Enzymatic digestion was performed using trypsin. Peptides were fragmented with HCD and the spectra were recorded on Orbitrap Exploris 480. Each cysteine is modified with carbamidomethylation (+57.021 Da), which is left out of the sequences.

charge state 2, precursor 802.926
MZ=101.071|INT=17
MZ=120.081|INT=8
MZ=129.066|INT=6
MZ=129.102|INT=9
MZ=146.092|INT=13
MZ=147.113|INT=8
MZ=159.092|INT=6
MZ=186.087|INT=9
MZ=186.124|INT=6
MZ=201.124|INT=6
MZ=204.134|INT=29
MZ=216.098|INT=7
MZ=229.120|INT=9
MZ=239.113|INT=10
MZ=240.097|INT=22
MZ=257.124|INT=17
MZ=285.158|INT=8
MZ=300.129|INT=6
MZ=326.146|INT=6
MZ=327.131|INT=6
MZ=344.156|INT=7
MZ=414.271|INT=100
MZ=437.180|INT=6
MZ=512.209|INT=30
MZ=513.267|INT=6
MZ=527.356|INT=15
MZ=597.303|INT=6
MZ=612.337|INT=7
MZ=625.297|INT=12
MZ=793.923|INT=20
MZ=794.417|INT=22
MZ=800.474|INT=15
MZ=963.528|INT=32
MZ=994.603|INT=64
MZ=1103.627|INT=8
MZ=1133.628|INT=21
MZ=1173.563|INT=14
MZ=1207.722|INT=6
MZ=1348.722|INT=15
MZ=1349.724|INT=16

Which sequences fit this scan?
QQSQGIYSWLPLGK
Confidence: near certain

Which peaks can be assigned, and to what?
414.271 is y(4), 963.528 is y(8), 512.209 is b(5)-NH3, 204.134 is y(2), 794.417 is p-NH3++, 240.097 is b(2)-NH3, 1133.628 is y(10), 793.923 is p-H2O++, 257.124 is b(2), 101.071 is a(1), 1349.724 is y(12) M+1, 527.356 is y(5), 1348.722 is y(12), 1173.563 is b(10)-H2O, 625.297 is b(6)-NH3, 239.113 is b(2)-H2O, 129.102 is y(1)-H2O, 186.087 is int QG, 147.113 is y(1), 216.098 is int QS, 344.156 is b(3), 159.092 is W immonium, 327.131 is b(3)-NH3, 437.180 is int YSW, 326.146 is b(3)-H2O, 186.124 is y(2)-H2O
Likely co-fragmented peptide: EVVANVPPLAGISLAR, 2+, precursor 803.47. Ions: 229.120 is b(2), 513.267 is b(5), 612.337 is b(6), 994.603 is y(10), 1207.722 is y(12)